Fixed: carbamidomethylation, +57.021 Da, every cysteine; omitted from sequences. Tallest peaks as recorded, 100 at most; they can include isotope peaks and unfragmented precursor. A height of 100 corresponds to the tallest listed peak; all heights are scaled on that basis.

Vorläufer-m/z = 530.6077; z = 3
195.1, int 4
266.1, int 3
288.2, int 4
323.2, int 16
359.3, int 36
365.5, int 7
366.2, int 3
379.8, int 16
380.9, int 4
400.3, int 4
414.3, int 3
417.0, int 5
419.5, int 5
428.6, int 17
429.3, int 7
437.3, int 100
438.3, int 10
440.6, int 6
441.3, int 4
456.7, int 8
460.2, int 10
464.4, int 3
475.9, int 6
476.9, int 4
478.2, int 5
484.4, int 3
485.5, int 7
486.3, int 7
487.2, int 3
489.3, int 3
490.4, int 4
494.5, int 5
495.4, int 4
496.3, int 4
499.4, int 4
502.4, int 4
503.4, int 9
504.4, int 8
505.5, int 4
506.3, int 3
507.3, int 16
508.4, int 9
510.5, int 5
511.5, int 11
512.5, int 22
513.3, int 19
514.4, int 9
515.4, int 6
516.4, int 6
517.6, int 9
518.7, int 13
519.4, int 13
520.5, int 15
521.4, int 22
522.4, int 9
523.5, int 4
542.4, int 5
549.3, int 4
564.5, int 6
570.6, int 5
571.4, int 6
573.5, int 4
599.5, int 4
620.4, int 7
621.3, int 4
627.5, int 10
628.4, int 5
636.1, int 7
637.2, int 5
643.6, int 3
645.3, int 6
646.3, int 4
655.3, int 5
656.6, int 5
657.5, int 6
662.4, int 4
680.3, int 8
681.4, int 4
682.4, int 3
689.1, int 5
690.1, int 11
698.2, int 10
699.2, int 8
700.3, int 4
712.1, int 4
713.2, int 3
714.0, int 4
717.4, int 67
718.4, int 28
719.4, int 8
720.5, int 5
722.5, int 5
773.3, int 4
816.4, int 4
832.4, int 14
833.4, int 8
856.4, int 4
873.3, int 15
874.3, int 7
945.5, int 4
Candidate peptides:
1. GHQHANLDPLGLW[Trp->Kynurenin]K (0.90)
PTMs: oxidation to kynurenine on W13
Mass error: -6.1 ppm
Explained intensity: 44%
Backbone bonds with an ion: 8 of 13
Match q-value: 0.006
Neutral mass: 1588.801 Da
Residues the ladder does not order: G1-H2, Q3-H4, A5-N6, G11-L12, W13-K14
Assignments:
  195.1 b2
  323.2 b3 or b6++
  359.3 y6++
  379.8 b7++
  437.3 b8++
  460.2 b4
  507.3 y4
  521.4 y9-H2O++
  620.4 y5
  627.5 b12++
  645.3 b6
  698.2 y12++
  717.4 y6
  718.4 y6 13C
  832.4 y7
  833.4 y7 13C
  873.3 b8
  874.3 b8 13C
  945.5 y8

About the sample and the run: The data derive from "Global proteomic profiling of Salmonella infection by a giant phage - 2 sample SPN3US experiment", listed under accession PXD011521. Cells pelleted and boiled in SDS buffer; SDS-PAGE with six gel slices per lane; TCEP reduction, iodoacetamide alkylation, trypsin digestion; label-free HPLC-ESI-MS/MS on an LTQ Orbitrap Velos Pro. Peptides were generated by digestion with trypsin. Instrument | LTQ Orbitrap Velos. Fragment m/z values are accurate only to about 0.5.